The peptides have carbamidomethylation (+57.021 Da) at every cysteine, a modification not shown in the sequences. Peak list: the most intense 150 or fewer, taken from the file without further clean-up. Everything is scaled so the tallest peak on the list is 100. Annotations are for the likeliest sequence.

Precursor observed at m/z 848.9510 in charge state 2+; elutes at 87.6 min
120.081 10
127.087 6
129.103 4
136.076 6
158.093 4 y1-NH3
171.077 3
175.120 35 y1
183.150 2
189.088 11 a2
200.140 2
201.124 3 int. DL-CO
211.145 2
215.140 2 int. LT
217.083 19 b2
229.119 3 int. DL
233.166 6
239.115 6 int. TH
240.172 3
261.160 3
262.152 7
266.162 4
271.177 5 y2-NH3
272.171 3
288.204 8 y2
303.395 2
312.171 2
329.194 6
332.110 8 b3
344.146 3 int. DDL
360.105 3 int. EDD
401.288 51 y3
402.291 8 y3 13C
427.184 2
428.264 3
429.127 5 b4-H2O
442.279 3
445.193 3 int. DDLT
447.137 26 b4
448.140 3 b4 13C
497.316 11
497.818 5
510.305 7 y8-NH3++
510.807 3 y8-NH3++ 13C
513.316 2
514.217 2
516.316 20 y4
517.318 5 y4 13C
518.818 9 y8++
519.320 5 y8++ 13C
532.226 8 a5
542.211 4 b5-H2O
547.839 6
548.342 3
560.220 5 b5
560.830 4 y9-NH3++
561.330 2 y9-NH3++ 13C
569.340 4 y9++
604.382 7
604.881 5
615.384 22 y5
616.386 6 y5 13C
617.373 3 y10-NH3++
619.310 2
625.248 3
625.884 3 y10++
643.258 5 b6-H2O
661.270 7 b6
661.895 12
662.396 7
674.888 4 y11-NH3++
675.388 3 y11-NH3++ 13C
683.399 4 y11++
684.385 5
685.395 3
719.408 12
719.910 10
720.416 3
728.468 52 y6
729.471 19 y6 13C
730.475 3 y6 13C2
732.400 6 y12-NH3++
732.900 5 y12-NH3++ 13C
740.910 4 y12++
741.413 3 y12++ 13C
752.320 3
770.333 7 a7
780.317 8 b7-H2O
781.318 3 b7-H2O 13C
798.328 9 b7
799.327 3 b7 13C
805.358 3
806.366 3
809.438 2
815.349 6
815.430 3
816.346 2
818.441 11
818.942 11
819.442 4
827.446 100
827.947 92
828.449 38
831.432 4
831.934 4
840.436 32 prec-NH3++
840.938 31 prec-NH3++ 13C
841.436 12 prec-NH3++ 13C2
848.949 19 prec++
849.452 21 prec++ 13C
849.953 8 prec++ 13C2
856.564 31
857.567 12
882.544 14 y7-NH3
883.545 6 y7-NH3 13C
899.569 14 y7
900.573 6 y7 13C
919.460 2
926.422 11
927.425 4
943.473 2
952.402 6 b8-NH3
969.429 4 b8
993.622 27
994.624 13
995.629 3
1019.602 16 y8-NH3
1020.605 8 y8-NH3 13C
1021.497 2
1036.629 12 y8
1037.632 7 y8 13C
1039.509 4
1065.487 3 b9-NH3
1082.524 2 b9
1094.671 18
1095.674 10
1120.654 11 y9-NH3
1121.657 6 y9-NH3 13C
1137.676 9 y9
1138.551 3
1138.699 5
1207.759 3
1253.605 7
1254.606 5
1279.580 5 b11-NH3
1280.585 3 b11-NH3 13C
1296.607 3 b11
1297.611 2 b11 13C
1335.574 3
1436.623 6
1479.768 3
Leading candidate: SEDDLTHK[Carbamyl]LVDIIR
Estimated confidence: 0.90
Other possibilities: none
Modified residues: carbamylation on K8
Molecular formula: C72H121N21O26
Calculated monoisotopic mass: 1695.8792 Da
Mass error: +4.9 ppm
Cleavages seen: 12 of 13
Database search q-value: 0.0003
Order not shown by the fragments: S1-E2

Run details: Source species: Methanococcus maripaludis. Recorded for this sample: strain: JJ (DSM 2067); genome: CP026606; material: cells; medium: McSe medium. The sample was digested using trypsin. Peptides were fragmented with HCD and the spectra were recorded on Q Exactive.